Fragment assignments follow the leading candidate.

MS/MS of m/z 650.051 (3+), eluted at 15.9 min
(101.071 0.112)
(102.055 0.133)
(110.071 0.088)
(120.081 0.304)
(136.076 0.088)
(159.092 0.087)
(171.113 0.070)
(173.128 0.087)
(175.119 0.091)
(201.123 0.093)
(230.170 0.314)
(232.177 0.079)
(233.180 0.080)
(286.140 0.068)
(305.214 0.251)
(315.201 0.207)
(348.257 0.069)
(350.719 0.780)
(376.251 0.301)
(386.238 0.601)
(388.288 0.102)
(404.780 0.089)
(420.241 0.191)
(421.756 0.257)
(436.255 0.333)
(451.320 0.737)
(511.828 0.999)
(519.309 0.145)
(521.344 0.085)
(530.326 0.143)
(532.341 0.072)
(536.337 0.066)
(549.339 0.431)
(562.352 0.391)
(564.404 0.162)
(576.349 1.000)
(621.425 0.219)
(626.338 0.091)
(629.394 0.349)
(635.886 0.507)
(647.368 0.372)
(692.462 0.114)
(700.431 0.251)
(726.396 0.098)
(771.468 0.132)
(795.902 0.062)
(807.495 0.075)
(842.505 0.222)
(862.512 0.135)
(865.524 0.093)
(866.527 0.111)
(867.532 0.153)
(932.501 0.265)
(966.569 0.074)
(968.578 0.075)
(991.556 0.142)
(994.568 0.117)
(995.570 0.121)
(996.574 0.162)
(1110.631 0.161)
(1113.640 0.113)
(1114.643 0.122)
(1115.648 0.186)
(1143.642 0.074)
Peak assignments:
immonium E	102.055
tag ion	305.214
a1	348.257
b1	376.251
y1	451.320
b3	530.326
y2	564.404
y3	621.425
b4	629.394
y4	692.462
b5	700.431
b6	771.468
y5	807.495
b7	842.505
Suggested sequence: [+304.2071]-APGVAAAVAEDAGLK[+304.2071]
Confidence: near certain
Alternatives: n/a
PTMs: a TMTpro tag on the N-terminus and a TMTpro tag on K15 | Formula: C74[13C]14H148N18[15N]4O26 | Monoisotopic mass: 1947.1286 Da | Intensity explained: 23% | Cleavages seen: 11 of 14 | Source protein: DCN1-like protein 5 (Dcun1d5, Q9CXV9) | Measured neutral mass: 1947.131 Da

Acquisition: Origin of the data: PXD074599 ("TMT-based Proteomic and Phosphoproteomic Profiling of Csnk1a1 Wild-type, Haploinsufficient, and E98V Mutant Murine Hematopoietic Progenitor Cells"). Taxonomy: Mus musculus. Protein digestion was performed with trypsin. Peptides were fragmented with HCD and the spectra were recorded on Orbitrap Exploris 480.